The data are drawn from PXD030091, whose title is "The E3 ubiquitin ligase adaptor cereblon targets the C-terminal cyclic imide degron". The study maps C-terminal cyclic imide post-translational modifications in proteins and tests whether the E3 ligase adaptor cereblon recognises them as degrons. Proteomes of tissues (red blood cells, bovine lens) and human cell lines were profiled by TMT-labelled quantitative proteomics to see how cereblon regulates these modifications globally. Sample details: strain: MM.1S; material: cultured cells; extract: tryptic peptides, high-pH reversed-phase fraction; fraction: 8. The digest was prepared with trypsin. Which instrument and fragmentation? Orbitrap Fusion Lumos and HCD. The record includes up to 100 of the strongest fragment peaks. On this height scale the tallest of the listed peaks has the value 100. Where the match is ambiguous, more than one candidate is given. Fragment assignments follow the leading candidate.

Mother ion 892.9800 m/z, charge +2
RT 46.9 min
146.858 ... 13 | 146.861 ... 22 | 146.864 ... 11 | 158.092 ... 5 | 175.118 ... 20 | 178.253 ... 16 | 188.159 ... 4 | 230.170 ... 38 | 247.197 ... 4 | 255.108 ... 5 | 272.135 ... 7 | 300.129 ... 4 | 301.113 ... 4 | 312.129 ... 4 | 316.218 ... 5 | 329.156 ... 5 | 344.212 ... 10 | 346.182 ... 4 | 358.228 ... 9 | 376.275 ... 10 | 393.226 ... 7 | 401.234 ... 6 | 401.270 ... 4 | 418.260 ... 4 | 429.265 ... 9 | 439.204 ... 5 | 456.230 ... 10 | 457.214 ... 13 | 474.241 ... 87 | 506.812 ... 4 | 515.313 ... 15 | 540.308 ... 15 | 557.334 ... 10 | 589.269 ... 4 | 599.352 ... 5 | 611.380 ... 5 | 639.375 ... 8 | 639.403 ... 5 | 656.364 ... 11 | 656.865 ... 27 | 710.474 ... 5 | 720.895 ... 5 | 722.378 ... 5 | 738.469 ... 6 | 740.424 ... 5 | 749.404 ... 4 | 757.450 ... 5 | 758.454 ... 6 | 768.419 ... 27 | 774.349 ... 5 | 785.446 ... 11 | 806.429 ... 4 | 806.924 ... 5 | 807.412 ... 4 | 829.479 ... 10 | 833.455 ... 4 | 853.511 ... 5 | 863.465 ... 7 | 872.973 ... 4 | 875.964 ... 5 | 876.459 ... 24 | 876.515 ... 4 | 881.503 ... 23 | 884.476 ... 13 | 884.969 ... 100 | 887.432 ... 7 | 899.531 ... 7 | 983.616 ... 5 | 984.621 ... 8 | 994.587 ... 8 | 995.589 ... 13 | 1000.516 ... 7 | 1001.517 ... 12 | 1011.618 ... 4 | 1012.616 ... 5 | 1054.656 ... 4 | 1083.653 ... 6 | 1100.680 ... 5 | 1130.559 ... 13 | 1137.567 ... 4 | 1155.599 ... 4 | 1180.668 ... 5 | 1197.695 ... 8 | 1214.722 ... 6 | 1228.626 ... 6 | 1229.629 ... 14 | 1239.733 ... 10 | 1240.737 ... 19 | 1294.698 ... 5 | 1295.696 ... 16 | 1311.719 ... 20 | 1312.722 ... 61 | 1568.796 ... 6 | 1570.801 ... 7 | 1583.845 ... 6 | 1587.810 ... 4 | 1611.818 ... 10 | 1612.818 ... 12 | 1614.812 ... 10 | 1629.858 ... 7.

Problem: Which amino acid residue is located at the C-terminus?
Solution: It is arginine (R).

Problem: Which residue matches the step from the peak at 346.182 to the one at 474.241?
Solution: Delta = 128.059; match: glutamine (Q) (residue mass 128.059).

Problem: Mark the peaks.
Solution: {"175.118": "y1 +R", "346.182": "y3 +GN", "474.241": "y4 +Q", "589.269": "y5 +D", "774.349": "y7 +AN", "887.432": "y8 +I", "1000.516": "y9 +I", "1228.626": "y11 +VE", "344.212": "b1 +[TMT6plex]-N", "401.234": "b2 +G", "557.334": "b3 +R", "785.446": "b5 +VE", "1011.618": "b7 +II", "1311.719": "b10 +AND", "656.364": "b10(2+)", "158.092": "y1-17", "272.135": "y2-17", "329.156": "y3-17", "456.230": "y4-18", "457.214": "y4-17", "540.308": "b3-17", "639.375": "b4-17", "768.419": "b5-17", "881.503": "b6-17", "994.587": "b7-17", "1294.698": "b10-17", "316.218": "a1", "757.450": "a5", "983.616": "a7", "300.129": "internal QGN", "301.113": "internal AND", "230.170": "intact tag", "1012.616": "b7 iso1"}

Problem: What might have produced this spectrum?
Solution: [TMT6plex]-NGRVEIIANDQGNR
Posterior probability: 0.99

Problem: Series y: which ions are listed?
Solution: y1, y3, y4, y5, y7, y8, y9 and y11.

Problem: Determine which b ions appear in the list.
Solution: b1, b2, b3, b5, b7 and b10.

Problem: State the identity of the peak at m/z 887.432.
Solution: The signal at m/z 887.432 is annotated y8: the last 8 residues (IANDQGNR), charge 1+.

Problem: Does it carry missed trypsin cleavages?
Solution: The enzyme failed to cut after R3, giving a count of 1.